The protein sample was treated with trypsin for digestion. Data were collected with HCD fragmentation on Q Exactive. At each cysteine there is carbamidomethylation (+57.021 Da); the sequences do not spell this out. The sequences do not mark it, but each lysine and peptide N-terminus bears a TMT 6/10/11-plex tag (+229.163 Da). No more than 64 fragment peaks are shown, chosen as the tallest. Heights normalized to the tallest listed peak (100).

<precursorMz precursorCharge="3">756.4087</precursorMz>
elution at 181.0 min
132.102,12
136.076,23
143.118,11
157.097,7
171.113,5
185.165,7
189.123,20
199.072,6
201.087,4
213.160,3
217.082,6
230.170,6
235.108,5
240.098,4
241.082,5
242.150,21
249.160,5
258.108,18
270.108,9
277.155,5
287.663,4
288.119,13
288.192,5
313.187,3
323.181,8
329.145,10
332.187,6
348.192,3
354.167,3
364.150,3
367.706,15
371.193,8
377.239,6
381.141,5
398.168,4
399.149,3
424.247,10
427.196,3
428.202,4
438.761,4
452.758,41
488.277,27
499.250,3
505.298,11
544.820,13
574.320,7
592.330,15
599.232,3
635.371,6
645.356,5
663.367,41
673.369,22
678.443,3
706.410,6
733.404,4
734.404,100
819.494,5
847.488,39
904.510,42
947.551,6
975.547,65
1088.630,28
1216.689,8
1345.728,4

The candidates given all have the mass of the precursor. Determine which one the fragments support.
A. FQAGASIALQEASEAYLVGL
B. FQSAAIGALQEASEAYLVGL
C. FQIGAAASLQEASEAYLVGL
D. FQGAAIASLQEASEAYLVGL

B fits best. b and y ion matches: 11 for A, 15 for B, 10 for C and 10 for D.

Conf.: high
Labelled peaks: y1 +L = 132.102, y2 +G = 189.123, y3 +V = 288.192, y6 +AYL = 635.371, b1 +F = 377.239, b2 +Q = 505.298, b3 +S = 592.330, b4 +A = 663.367, b5 +A = 734.404, b6 +I = 847.488, b7 +G = 904.510, b8 +A = 975.547, b9 +L = 1088.630, b10 +Q = 1216.689, b11 +E = 1345.728, y2-H2O = 171.113, b3-H2O = 574.320, b4-H2O = 645.356, a5 = 706.410, a6 = 819.494, a8 = 947.551, internal-VG = 157.097, internal-LV-CO = 185.165, internal-SE-H2O = 199.072, internal-EA = 201.087, internal-LV = 213.160, internal-SE = 217.082, internal-AY = 235.108, internal-QE-H2O = 240.098, internal-LQ = 242.150, internal-YL-CO = 249.160, internal-QE = 258.108, internal-EAS-H2O = 270.108, internal-YL = 277.155, internal-EAS = 288.119, internal-ALQ = 313.187, internal-QEA = 329.145, internal-AYL = 348.192, internal-EAY = 364.150, internal-LQE = 371.193, Y immonium = 136.076, tag ion = 230.170